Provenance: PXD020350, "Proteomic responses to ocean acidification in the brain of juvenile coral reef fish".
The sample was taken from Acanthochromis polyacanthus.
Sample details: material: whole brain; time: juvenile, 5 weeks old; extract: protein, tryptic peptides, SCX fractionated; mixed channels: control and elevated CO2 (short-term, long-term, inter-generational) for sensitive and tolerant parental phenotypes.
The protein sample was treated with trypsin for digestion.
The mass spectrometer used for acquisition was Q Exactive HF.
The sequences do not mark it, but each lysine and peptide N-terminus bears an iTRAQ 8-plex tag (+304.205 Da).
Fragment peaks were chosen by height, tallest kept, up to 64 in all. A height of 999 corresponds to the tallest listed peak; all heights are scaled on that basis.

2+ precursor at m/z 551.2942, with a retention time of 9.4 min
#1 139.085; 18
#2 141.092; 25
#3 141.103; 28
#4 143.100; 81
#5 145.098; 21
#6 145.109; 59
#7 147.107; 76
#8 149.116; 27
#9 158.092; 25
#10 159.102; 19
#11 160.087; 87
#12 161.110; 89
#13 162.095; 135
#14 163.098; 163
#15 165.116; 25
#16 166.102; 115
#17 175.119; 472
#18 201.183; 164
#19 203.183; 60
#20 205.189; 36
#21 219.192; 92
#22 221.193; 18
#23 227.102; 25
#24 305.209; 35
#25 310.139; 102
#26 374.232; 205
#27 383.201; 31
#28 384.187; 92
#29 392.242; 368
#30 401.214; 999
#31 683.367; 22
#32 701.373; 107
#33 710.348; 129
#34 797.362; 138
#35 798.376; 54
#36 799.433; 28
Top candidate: SPPDPER
Match confidence: medium, 70%
Neutral mass: 1100.574 Da
Fragment annotation: y1 = 175.119 | y3 = 401.214 | y6 = 710.348 | b1 = 392.242 | b4 = 701.373 | y1-NH3 = 158.092 | y3-H2O = 383.201 | y3-NH3 = 384.187 | b4-H2O = 683.367 | internal PE = 227.102 | internal PPD = 310.139